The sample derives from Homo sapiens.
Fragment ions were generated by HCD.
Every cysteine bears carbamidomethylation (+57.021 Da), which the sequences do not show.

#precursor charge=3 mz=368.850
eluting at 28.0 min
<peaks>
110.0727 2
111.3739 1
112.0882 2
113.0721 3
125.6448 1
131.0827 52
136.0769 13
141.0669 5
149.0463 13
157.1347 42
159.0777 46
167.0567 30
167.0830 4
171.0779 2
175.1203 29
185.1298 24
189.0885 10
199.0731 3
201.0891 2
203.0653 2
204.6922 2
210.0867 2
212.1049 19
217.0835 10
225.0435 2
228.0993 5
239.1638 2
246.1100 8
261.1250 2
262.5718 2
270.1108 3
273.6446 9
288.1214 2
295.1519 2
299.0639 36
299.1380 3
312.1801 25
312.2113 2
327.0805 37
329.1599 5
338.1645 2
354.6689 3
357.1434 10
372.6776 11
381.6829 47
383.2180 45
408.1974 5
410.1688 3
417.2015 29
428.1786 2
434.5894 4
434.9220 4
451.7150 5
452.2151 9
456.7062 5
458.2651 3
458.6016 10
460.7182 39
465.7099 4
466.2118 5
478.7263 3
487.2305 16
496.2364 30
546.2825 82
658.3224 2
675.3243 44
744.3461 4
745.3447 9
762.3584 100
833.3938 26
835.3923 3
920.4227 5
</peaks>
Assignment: IASASEYAHR
Estimated confidence: probable
Modifications: none; Molecular formula: C47H73N15O16; Calculated monoisotopic mass: 1103.5360 Da; Matched intensity: 76%; Protein match: Perilipin-3 (PLIN3, O60664); Residues: 89-98; Protein's organism: Homo sapiens; Observed mass: 1103.528 Da
Annotated peaks: 110.0727 imm(H) | 112.0882 imm(R-NH3) | 131.0827 internal AS-CO | 136.0769 imm(Y) | 141.0669 internal AS-H2O | 157.1347 a2 | 159.0777 internal AS | 175.1203 y1 | 185.1298 b2 | 189.0885 internal SE-CO | 199.0731 internal SE-H2O | 217.0835 internal SE | 228.0993 internal SAS-H2O | 246.1100 internal SAS | 270.1108 internal ASE-H2O | 273.6446 y4++ | 288.1214 internal ASE | 295.1519 y2-NH3 | 312.1801 y2 | 329.1599 y5-H2O++ | 338.1645 y5++ | 372.6776 y6-H2O++ | 381.6829 y6++ | 383.2180 y3 | 408.1974 y7-H2O++ | 417.2015 y7++ | 451.7150 y8-H2O++ | 460.7182 y8++ | 487.2305 y9-H2O++ | 496.2364 y9++ | 546.2825 y4 | 675.3243 y5 | 744.3461 y6-H2O | 762.3584 y6 | 833.3938 y7 | 920.4227 y8